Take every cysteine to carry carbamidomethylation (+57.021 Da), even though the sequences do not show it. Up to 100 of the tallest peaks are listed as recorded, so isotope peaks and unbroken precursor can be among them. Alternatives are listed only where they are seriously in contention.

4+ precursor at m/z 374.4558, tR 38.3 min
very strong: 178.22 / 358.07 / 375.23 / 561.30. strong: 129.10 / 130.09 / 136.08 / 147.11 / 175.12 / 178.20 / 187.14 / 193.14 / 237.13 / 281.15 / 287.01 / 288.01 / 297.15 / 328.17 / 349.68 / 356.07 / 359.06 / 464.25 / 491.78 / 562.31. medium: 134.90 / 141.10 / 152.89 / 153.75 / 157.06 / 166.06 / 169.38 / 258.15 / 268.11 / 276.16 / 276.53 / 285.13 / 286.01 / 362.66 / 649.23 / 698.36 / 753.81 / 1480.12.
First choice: EGGVLK(gg)VHPTSTR
Estimated probability: 90%
Calculated mass: 1493.7950 Da
Mass error: -0.6 ppm
Stretches of unproven order: E1-V7, T10-T12
Interpreted peaks:
- 175.12: y1
- 281.15: y5(2+)
- 349.68: y6(2+)
- 464.25: y4
- 561.30: y5
- 562.31: y5 M+1
- 698.36: y6

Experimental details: Species: Homo sapiens. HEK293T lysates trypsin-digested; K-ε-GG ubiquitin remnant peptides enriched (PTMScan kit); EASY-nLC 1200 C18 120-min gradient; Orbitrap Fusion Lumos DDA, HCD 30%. Recorded for this sample: strain: HEK293T; material: cells; genotype: mysterin ATPase mutant (K2426A/K2775A) overexpression; extract: K-ε-GG ubiquitin remnant peptide enrichment. Proteins were cut into peptides with trypsin. The fragmentation method was HCD, and the measurements were made on Orbitrap Fusion Lumos.